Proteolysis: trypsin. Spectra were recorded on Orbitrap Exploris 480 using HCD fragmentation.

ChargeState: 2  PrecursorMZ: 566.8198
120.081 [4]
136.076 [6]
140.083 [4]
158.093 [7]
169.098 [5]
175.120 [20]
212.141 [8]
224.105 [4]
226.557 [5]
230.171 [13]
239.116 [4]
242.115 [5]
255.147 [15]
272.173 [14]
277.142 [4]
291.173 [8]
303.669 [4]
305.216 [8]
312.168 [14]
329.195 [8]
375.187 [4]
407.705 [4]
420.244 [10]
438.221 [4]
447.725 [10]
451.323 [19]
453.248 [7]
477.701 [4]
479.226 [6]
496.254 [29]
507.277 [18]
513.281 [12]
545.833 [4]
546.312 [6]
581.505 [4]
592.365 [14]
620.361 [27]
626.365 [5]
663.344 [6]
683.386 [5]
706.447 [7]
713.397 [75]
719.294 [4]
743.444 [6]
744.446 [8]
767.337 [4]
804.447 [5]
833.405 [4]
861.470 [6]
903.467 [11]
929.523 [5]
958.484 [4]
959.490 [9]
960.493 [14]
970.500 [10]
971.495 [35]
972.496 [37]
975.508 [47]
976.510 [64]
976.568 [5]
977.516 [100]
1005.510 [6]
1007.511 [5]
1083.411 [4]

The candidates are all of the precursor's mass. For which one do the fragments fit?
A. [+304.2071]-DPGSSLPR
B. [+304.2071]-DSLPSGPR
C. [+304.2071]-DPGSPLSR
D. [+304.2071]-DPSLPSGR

B - [+304.2071]-DSLPSGPR.

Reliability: 0.99
Peak assignments: 158.09 = y(1)-NH3; 175.12 = y(1); 224.11 = int. PSG-H2O; 242.12 = int. PSG; 255.15 = y(2)-NH3; 272.17 = y(2); 305.22 = cleaved tag; 312.17 = y(3)-NH3; 329.20 = y(3); 420.24 = b(1); 496.25 = y(5)-NH3; 507.28 = b(2); 513.28 = y(5); 592.37 = a(3); 620.36 = b(3); 626.37 = y(6); 713.40 = y(7); 804.45 = b(5); 861.47 = b(6)